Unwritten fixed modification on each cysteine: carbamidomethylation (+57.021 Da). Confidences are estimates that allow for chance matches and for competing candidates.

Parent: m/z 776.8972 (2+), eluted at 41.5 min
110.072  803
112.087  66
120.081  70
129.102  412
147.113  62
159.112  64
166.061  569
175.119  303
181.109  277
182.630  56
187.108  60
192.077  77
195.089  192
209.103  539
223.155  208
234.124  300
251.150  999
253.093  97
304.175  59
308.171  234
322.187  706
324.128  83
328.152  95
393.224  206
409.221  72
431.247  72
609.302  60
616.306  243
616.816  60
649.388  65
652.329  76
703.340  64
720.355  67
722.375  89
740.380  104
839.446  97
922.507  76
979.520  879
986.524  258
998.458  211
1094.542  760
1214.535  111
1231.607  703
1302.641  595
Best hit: IHAHDGSLISEFAR
P(correct): 99%
Alternative assignments: none
Mods: none | Theoretical neutral mass: 1551.7794 Da | Mass error: +0.3 ppm | Bond coverage: 9 of 13 | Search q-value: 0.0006 | Protein match: Penicillin-binding protein 1A (SAMN04488557_2425, A0A1I7NJG1) | Residues the ladder does not order: S7-I9, S10-E11, F12-A13
Explained peaks: b2 (251.15) | y9 (979.52) | immonium H (110.07) | y10 (1094.54) | b3 (322.19) | y11 (1231.61) | y12 (1302.64) | int. HA (209.10) | y1 (175.12) | int. HA-CO (181.11) | y11^2 (616.31) | a2 (223.16) | y3 (393.22) | int. HD (253.09) | int. AHD (324.13) | y8 (922.51) | immonium F (120.08) | y13^2 (720.36) | immonium R-NH3 (112.09) | y5 (609.30) | b3-H2O (304.18)

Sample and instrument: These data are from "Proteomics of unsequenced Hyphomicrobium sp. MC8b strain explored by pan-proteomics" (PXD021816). The sample was sourced from Hyphomicrobium sp. MC8b. Differential label-free shotgun proteomics of the unsequenced dichloromethane-degrading bacterium Hyphomicrobium sp. MC8b grown with dichloromethane or methanol as sole carbon source (five biological replicates each in the study), searched against a pan-proteome database of 13 Hyphomicrobium genomes. The aim was to identify proteins needed for dichloromethane degradation, notably the DcmA dehalogenase. Conditions of this sample: strain: MC8b; material: cells; medium: mineral minimal medium; time: exponential phase; genome: PRJEB40967. The enzyme used for digestion was trypsin. Spectrometer: Q Exactive HF.